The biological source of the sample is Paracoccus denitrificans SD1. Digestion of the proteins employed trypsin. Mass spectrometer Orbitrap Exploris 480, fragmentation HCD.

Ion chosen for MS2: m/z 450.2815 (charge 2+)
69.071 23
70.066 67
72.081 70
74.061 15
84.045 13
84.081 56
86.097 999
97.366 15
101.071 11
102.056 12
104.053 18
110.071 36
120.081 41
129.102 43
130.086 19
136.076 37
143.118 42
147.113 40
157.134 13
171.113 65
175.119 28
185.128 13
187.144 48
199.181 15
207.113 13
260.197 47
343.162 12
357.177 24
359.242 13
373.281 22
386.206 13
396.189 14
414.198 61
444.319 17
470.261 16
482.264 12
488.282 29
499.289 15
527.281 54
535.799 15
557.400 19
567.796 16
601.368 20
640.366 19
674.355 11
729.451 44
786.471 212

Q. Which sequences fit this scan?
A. IGGDLAILK (fairly high, 85%) or IGGDLALLK (very low, 15%)

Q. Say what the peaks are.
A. 147.11 [y1] | 260.20 [y2] | 373.28 [y3] | 444.32 [y4] | 557.40 [y5] | 729.45 [y7] | 786.47 [y8] | 171.11 [b2] | 343.16 [b4] | 527.28 [b6] | 640.37 [b7] | 129.10 [y1-H2O] | 130.09 [y1-NH3] | 143.12 [a2] | 499.29 [a6] | 157.13 [int LA-CO] | 185.13 [int LA] | 357.18 [int GDLA] | 84.08 [immonium K-NH3] | 86.10 [immonium L/I]

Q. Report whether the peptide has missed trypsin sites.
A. None present.

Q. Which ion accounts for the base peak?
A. m/z: 86.097 | Ion: immonium L/I | Description: the immonium ion of leucine or isoleucine

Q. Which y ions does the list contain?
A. y1, y2, y3, y4, y5, y7 and y8.

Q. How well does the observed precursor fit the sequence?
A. The calculated m/z is 450.2817, so the error is -0.4 ppm.